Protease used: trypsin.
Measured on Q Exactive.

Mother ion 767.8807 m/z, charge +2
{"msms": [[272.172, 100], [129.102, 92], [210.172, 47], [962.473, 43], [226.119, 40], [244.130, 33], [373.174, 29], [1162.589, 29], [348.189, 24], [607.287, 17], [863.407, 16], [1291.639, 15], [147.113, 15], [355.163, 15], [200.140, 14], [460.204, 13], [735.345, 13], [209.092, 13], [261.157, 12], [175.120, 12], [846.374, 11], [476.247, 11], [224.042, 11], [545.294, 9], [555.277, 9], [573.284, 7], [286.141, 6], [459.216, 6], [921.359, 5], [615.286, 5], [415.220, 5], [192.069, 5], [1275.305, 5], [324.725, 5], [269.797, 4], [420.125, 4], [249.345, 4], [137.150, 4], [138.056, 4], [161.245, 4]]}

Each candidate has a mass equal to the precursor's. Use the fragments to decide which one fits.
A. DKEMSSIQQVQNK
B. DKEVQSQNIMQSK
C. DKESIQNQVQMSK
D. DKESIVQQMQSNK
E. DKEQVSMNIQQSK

(D)
For the b and y ions, the match counts are 6 for A, 5 for B, 8 for C, 14 for D and 5 for E.

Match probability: 0.99
Ion assignments: 129.102 y1-H2O | 147.113 y1 | 226.119 b2-H2O | 244.130 b2 | 261.157 y2 | 348.189 y3 | 355.163 b3-H2O | 373.174 b3 | 459.216 y4-NH3 | 460.204 b4 | 476.247 y4 | 545.294 a5 | 555.277 b5-H2O | 573.284 b5 | 607.287 y5 | 735.345 y6 | 846.374 y7-NH3 | 863.407 y7 | 962.473 y8 | 1162.589 y10 | 1291.639 y11